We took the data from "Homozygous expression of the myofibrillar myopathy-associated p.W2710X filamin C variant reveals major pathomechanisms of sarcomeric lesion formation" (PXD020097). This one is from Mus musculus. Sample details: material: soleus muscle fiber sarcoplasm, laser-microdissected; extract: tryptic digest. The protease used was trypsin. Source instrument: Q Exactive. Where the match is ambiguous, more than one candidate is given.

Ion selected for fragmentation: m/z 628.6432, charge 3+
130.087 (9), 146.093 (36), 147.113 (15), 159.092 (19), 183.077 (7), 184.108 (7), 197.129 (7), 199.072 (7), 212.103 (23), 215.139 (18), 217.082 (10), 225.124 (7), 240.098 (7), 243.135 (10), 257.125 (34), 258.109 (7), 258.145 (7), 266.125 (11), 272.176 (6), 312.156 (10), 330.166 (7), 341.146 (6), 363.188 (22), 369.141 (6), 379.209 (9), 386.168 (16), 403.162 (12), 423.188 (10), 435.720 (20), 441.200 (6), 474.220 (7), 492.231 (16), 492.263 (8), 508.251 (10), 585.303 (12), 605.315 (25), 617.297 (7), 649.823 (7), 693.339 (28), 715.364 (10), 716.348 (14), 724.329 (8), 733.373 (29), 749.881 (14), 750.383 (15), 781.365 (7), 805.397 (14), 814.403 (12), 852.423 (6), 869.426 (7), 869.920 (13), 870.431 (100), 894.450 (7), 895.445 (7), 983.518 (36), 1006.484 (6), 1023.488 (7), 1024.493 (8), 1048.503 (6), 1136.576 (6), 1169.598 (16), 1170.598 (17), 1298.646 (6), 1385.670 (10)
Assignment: (cam)-AQELSEWIHQLESEK
Conf.: likely
Fragment ions:
  870.43 y(7)
  983.52 y(8)
  257.13 b(2)
  733.37 y(6)
  693.34 y(11)^2+
  605.32 y(5)
  363.19 y(3)
  435.72 y(7)^2+
  159.09 W immonium
  215.14 internal-EL-CO
  1170.60 y(9) M+1
  386.17 b(3)
  492.23 y(4)
  1169.60 y(9)
  750.38 y(12)^2+ M+1
  147.11 y(1)
  749.88 y(12)^2+
  805.40 y(13)-H2O^2+
  716.35 y(6)-NH3
  869.92 y(14)-NH3^2+
  403.16 internal-SEW
  814.40 y(13)^2+
  585.30 y(9)^2+
  266.13 internal-HQ
  715.36 y(6)-H2O
  1385.67 y(11)
  312.16 internal-ELS-H2O
  243.14 internal-EL
  508.25 internal-HQLE
  217.08 internal-SE
  130.09 y(1)-NH3
  379.21 internal-IHQ
  492.26 y(8)^2+
  240.10 b(2)-NH3
  474.22 y(4)-H2O
  258.15 y(2)-H2O
  258.11 internal-QE
  649.82 y(10)^2+
  869.43 y(14)-H2O^2+
  225.12 internal-EL-H2O
  199.07 internal-SE-H2O
  330.17 internal-ELS
  369.14 b(3)-NH3
  1298.65 y(10)
  852.42 y(7)-H2O